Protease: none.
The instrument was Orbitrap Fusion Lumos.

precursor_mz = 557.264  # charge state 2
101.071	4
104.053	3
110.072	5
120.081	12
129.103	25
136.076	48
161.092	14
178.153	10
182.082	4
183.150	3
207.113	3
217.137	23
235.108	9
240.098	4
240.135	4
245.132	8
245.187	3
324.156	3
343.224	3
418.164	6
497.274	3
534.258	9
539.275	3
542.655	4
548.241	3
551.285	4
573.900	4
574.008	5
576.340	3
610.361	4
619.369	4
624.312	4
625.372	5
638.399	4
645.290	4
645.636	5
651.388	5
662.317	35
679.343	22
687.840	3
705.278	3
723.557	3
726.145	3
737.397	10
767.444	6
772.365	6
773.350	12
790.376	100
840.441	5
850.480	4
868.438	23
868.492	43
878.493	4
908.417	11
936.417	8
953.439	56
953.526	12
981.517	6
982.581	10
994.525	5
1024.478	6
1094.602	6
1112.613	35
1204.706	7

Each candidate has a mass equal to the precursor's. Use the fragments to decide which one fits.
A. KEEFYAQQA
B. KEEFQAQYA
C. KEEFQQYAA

C fits best.

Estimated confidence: confident, 99%
Ion assignments: 161.092 -> y2 +AA; 324.156 -> y3 +Y; 534.258 -> b4; 662.317 -> b5 +Q; 790.376 -> b6 +Q; 953.439 -> b7 +Y; 1024.478 -> b8 +A; 240.135 -> b2-H2O; 645.290 -> b5-NH3; 772.365 -> b6-H2O; 773.350 -> b6-NH3; 936.417 -> b7-NH3; 207.113 -> int. YA-CO; 235.108 -> int. YA; 101.071 -> imm Q; 120.081 -> imm F; 136.076 -> imm Y